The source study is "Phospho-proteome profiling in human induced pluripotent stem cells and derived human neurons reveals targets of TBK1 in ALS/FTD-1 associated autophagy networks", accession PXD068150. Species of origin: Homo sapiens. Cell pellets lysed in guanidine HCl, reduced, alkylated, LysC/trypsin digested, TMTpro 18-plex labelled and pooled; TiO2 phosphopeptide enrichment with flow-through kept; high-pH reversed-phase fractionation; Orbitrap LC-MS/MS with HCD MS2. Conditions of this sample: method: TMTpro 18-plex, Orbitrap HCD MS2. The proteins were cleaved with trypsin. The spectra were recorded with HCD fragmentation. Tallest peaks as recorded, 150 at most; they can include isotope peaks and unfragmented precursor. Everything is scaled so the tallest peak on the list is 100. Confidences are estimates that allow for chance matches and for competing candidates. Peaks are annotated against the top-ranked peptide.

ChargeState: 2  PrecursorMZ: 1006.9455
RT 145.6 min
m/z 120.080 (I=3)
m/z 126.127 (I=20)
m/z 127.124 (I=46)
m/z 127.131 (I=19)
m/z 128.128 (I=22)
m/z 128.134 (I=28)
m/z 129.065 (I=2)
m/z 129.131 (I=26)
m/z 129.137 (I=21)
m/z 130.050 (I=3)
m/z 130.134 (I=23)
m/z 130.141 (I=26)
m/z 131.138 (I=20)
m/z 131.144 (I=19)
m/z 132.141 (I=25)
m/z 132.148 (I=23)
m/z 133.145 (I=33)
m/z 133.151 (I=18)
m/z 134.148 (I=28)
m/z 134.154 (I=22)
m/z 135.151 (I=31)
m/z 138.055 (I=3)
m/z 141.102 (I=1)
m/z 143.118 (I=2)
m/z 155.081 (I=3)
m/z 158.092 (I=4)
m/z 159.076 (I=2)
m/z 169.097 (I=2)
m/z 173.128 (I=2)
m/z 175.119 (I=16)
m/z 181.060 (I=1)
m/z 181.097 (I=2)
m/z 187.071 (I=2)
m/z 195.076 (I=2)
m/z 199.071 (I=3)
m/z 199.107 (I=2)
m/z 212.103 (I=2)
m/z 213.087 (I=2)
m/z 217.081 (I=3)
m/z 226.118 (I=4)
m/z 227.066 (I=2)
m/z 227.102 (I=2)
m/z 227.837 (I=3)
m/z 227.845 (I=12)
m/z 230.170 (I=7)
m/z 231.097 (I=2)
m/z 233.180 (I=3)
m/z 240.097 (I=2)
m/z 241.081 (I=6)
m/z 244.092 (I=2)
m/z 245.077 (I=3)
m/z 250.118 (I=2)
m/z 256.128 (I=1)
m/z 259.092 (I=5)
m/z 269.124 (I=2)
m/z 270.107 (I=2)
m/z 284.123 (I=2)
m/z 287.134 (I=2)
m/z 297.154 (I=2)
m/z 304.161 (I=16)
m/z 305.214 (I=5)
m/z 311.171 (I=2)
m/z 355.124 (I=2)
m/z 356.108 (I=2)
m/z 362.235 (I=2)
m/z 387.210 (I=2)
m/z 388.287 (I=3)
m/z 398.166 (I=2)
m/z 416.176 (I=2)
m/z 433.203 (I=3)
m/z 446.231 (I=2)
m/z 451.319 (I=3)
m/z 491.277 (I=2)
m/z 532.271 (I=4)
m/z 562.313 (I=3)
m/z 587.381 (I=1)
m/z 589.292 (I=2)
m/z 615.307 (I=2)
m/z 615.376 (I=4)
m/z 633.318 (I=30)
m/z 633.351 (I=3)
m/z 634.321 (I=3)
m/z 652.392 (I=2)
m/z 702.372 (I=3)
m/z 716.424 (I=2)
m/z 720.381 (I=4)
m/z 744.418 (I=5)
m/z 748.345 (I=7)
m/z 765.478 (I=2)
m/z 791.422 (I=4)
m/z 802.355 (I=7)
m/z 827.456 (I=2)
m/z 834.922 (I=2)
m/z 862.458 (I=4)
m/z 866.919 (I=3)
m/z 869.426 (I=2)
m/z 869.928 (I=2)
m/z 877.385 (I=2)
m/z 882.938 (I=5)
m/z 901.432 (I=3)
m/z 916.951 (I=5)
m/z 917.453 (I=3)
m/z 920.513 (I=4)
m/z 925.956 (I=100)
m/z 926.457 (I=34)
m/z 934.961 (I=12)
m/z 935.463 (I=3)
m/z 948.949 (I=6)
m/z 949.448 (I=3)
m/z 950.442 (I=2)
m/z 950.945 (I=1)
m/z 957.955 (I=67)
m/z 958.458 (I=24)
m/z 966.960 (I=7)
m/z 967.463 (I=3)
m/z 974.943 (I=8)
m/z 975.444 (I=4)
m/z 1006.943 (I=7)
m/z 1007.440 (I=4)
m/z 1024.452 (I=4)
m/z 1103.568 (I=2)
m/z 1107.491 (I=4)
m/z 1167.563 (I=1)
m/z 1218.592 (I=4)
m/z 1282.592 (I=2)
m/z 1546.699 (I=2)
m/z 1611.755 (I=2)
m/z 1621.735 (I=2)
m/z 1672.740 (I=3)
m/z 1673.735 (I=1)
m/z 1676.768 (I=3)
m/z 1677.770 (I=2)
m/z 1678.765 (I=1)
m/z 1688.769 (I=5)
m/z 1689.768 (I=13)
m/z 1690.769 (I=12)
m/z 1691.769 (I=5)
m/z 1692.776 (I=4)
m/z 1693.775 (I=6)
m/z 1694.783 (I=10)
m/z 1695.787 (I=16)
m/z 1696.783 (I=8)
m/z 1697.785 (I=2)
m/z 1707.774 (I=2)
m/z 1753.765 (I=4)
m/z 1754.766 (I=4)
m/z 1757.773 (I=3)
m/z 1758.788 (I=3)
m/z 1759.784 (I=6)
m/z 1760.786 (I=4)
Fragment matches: 175.119 y1+ | 304.161 y2+ | 433.203 y3+ | 532.271 y4+ | 633.318 y5+ | 748.345 y6+ | 877.385 y7+ | 1024.452 y8+ | 866.919 y11++ | 158.092 y1-NH3+ | 287.134 y2-NH3+ | 416.176 y3-NH3+ | 615.307 y5-H2O+ | 1107.491 y9-CH4SO+ | 834.922 y11-CH4SO++ | 901.432 y12-H3PO4++ | 615.376 b3-H3PO4+ | 744.418 b4-H3PO4+ | 1167.563 b7-H3PO4+ | 1282.592 b8-H3PO4+ | 1611.755 b11-H3PO4+ | 957.955 precursor-H3PO4++ | 974.943 precursor-CH4SO++ | 1006.943 precursor++ | 120.080 Imm-F | 305.214 whole tag | 126.127 tag reporter | 127.124 tag reporter | 127.131 tag reporter | 128.128 tag reporter | 128.134 tag reporter | 129.131 tag reporter | 129.137 tag reporter | 130.134 tag reporter | 130.141 tag reporter | 131.138 tag reporter | 131.144 tag reporter | 132.141 tag reporter | 132.148 tag reporter | 133.145 tag reporter | 133.151 tag reporter | 134.148 tag reporter | 134.154 tag reporter | 135.151 tag reporter | 634.321 y5+ iso1 | 958.458 precursor-H3PO4++ iso1 | 975.444 precursor-CH4SO++ iso1 | 1007.440 precursor++ iso1
Plausible peptides: {"[Acetyl]-AS[Phospho]K[TMTpro]EM[Oxidation]FEDTVEER": 0.99}
Monoisotopic mass: 2011.8770 Da | Matched intensity: 59% | Bonds covered: 9 of 12 | From protein: Histone-binding protein RBBP7 (RBBP7, Q16576) | Location: 2-14 | Species: Homo sapiens | Measured neutral mass: 2011.876 Da | Residues whose order the peaks leave open: A1-S2, K3-M5